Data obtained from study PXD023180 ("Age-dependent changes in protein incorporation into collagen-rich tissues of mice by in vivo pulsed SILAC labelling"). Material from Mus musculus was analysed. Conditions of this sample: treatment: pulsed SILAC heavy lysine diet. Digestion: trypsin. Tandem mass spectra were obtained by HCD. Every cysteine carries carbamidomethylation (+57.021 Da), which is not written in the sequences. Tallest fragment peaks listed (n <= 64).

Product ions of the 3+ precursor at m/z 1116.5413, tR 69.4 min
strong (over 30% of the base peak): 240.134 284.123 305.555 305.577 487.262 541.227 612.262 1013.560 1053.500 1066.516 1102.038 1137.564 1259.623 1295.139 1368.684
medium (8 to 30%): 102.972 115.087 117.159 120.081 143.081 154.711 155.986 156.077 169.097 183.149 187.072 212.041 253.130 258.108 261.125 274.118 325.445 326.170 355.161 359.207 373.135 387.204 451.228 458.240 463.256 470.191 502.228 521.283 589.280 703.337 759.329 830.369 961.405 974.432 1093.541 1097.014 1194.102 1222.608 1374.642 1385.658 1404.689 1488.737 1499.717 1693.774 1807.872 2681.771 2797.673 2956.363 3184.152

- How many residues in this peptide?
  The peptide is 32 residues long.

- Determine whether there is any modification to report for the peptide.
  No modifications to list.

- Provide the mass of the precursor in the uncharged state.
  3346.602 Da, where the mass equals 3 times (m/z − 1.00728).

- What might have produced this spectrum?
  AADDPAAFAMLAPLDALGHNYGVYTVTDQSPR
How sure: 0.99
Also possible: nothing close

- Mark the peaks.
  115.087: a_2; 120.081: immonium F; 143.081: b_2; 169.097: int. PA; 187.072: int. AD; 240.134: int. PAA; 258.108: b_3; 284.123: int. DPA; 326.170: int. PLD; 355.161: int. DPAA; 359.207: y_3; 373.135: b_4; 387.204: int. PAAF; 458.240: int. PAAFA; 463.256: int. VYTV; 470.191: b_5; 487.262: y_4; 541.227: b_6; 589.280: int. PAAFAM; 612.262: b_7; 703.337: y_6; 759.329: b_8; 830.369: b_9; 961.405: b_10; 1066.516: y_9; 1093.541: y_20-NH3++; 1102.038: y_20++; 1137.564: y_21++; 1194.102: y_22++; 1222.608: y_11; 1259.623: y_23++; 1295.139: y_24++; 1368.684: y_25++; 1385.658: y_12; 1499.717: y_13; 1693.774: y_15

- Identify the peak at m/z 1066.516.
  m/z: 1066.516 | Ion: y_9 | Description: the last 9 residues (YTVTDQSPR), charge 1+

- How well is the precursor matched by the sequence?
  The computed m/z is 1116.5382; the error is therefore +2.8 ppm.

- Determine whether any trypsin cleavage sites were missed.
  Zero missed sites.

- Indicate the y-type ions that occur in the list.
  y3, y4, y6, y9, y11, y12, y13, y15, y20, y21, y22, y23, y24 and y25.